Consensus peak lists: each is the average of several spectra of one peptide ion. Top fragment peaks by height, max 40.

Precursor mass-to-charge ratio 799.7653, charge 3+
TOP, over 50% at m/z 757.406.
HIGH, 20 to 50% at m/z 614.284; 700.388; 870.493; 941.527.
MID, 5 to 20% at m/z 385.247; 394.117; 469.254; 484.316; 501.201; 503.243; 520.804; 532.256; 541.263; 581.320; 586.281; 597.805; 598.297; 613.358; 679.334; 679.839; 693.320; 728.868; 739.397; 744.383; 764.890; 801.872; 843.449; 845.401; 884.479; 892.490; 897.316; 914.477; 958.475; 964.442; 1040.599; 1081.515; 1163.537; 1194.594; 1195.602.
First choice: WLDAQPPSSVLYVALGSEVPLR
Match confidence: very high, 99%
Other contenders: nothing close
PTMs: none | Molecular formula: C111H173N27O32 | Share of listed intensity explained: 64% | Bond coverage: 11 of 21 | Residues the ladder does not order: W1-Q5, P6-V10, P20-R22
Explained peaks:
  385.25 y3
  484.32 y4
  520.80 y10^2
  581.32 int. PPSSVL
  586.28 a5
  613.36 y5
  614.28 b5
  693.32 b6-H2O
  700.39 y6
  739.40 y7-H2O
  757.41 y7
  870.49 y8
  892.49 y17^2
  941.53 y9
  964.44 b9-H2O
  1040.60 y10
  1081.52 b10
  1194.59 b11
  1195.60 b11 iso1

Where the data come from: Sample species: Zea mays. Note that fragmentation was by CID.